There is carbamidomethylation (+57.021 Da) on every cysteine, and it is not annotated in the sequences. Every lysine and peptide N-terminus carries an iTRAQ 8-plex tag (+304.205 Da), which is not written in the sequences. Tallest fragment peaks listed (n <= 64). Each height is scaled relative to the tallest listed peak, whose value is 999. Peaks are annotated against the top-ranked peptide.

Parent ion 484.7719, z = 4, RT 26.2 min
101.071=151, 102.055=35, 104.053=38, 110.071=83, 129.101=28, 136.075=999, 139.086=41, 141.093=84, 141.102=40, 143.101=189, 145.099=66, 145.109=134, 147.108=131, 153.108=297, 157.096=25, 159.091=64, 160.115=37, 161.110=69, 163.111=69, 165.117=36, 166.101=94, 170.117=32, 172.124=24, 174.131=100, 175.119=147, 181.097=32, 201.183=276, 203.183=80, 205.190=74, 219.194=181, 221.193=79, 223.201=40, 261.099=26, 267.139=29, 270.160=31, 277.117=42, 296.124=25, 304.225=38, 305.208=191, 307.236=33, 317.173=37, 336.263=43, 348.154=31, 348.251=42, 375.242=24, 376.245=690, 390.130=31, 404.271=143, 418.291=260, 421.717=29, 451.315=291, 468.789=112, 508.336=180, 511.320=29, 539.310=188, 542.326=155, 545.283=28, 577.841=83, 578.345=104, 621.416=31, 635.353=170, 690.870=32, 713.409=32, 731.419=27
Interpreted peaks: y1 at 175.119 | y4^2+ at 404.271 | y5^2+ at 468.789 | y6^2+ at 542.326 | y7^2+ at 577.841 | y8^2+ at 635.353 | b1 at 376.245 | b2 at 539.310 | y9-NH3^2+ at 690.870 | a1 at 348.251 | a2 at 511.320 | int(AFE) at 348.154 | immonium Q at 101.071 | immonium E at 102.055 | immonium Y at 136.075 | intact tag at 305.208 | y7^2+ isotope at 578.345
Call: AYQDAFEISKR
Probability correct: 99%
Theoretical neutral mass: 1935.0675 Da
Error: -4.7 ppm
Share of listed intensity explained: 47%
Bonds covered: 8 of 10
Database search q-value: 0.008
Source protein: 14-3-3 protein beta/alpha-A (A0A499PT42)
Location: 148-158
Species: Ctenopharyngodon idella
Precursor neutral mass: 1935.058 Da

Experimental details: Protease for the digest: trypsin. Mass spectrometer used: Q Exactive.